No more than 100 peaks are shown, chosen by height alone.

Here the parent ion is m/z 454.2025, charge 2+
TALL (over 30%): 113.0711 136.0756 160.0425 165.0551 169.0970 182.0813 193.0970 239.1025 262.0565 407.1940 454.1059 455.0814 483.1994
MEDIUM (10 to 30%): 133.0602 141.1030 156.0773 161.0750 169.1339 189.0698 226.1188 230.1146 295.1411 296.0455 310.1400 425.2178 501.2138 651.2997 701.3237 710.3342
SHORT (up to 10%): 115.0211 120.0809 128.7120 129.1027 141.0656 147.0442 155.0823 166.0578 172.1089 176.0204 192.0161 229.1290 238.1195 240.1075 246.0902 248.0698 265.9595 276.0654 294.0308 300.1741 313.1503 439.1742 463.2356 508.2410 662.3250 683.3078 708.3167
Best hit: GMGPGTPAGY, 99%
Mods: none; Chemical formula: C39H58N10O13S; Theoretical neutral mass: 906.3906 Da; Precursor error: -0.1 ppm; Bond coverage: 7 of 9; Protein: Splicing factor, proline- and glutamine-rich (SFPQ, P23246); Residues: 682-691; Measured neutral mass: 906.390 Da; Termini: one end was not made by the enzyme; Order not shown by the fragments: G1-M2, P4-G5
Fragment assignments:
182.0813,y1
407.1940,y4
136.0756,imm. Y
239.1025,y2
169.0970,int(PA)
483.1994,b6-H2O
161.0750,a2
189.0698,b2
141.1030,int(PA-CO)
310.1400,y3
226.1188,int(PAG)
701.3237,y8-H2O
501.2138,b6
155.0823,int(GP)
708.3167,b9-H2O
246.0902,b3
313.1503,int(GPGT)
508.2410,y5
240.1075,y2 13C

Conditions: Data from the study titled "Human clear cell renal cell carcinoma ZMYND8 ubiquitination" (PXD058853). Source species: Homo sapiens. The protease used was trypsin. Spectra were acquired on LTQ Orbitrap Elite. Where isotope peaks gave a fragment's charge, it was converted to its singly charged m/z.